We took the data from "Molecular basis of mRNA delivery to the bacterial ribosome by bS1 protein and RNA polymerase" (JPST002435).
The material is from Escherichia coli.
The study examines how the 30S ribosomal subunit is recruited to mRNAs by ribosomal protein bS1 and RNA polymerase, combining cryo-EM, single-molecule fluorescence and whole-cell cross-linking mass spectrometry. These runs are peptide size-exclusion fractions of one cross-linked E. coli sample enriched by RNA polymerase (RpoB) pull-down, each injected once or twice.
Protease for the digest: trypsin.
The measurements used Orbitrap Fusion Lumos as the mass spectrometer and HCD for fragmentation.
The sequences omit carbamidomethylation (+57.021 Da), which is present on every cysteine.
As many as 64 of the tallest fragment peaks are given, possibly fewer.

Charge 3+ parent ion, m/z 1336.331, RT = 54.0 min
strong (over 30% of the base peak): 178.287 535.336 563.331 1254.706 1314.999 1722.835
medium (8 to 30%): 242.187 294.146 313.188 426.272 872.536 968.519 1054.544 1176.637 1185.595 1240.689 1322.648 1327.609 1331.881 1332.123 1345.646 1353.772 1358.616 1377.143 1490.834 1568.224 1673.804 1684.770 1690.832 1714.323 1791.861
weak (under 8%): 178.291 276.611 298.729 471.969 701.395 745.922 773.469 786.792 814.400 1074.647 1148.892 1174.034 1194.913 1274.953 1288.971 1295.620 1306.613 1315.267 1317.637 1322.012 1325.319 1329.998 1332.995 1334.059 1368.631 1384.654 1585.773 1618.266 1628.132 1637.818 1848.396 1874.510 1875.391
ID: AIQLHPLVCAAYNADFDGDQM(ox)AVHVPLTLEAQLE(me)AR
Conf.: 35%
Other contenders: something unlisted (65%)
Observed mass: 4005.971 Da
Peaks accounted for: b3 at 313.19; b4 at 426.27; a5 at 535.34; b5 at 563.33; y6 at 701.40; y13++ at 745.92; b7 at 773.47; b8 at 872.54; y17++ at 968.52; y19++ at 1054.54; b21++ at 1174.03; y21++ at 1185.60; y11 at 1254.71; y34+++ at 1274.95; parent-CH4SO+++ at 1315.00; b24++ at 1327.61; y12 at 1353.77; b25-NH3++ at 1368.63; b25++ at 1377.14; y13 at 1490.83; y28++ at 1568.22; b15 at 1637.82; y31-CH4SO++ at 1690.83; y31-NH3++ at 1714.32; y31++ at 1722.84